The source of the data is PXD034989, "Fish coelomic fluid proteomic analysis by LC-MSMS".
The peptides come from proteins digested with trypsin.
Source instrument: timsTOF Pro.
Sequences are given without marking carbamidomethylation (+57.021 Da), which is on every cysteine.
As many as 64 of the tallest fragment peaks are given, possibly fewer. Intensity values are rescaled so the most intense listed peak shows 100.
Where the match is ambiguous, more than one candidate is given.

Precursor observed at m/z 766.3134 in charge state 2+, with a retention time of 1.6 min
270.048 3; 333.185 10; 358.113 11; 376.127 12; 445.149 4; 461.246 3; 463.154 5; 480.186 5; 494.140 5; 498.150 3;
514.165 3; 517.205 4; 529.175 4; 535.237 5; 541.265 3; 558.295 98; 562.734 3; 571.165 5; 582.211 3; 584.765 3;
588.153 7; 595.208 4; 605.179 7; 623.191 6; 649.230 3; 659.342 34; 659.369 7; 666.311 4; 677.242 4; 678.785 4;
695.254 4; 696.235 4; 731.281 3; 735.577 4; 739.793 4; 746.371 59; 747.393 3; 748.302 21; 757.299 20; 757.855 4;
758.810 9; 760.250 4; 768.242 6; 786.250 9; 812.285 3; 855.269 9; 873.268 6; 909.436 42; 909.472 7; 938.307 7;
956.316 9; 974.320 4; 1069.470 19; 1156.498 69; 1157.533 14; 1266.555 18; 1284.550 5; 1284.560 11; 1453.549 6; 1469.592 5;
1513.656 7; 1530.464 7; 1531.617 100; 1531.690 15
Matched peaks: y3+ 333.185; y4+ 461.246; y5+ 558.295; y6+ 659.342; y7+ 746.371; y8+ 909.436; y9+ 1069.470; y9++ 535.237; y10+ 1156.498; y11+ 1284.560; b3+ 376.127; b4+ 463.154; b5+ 623.191; b6+ 786.250; b7+ 873.268; b8+ 974.320; y5-NH3+ 541.265; y11-H2O+ 1266.555; b3-H2O+ 358.113; b4-H2O+ 445.149; b5-H2O+ 605.179; b6-H2O+ 768.242; b7-H2O+ 855.269; b8-H2O+ 956.316; precursor-H2O++ 757.299; precursor+ 1531.617
Match: CSQSCYSTPQGTR
Confidence: very strong
Also possible: none close
Modifications: only the fixed ones; Chemical formula: C59H94N20O24S2; Theoretical neutral mass: 1530.6191 Da; Explained intensity: 74%; Cleavages seen: 9 of 12; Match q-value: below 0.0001; Protein match: Very low-density lipoprotein receptor-like (lrp13, A0A8C9ZWA4); Neutral mass: 1530.612 Da; Stretches of unproven order: C1-S2, G11-R13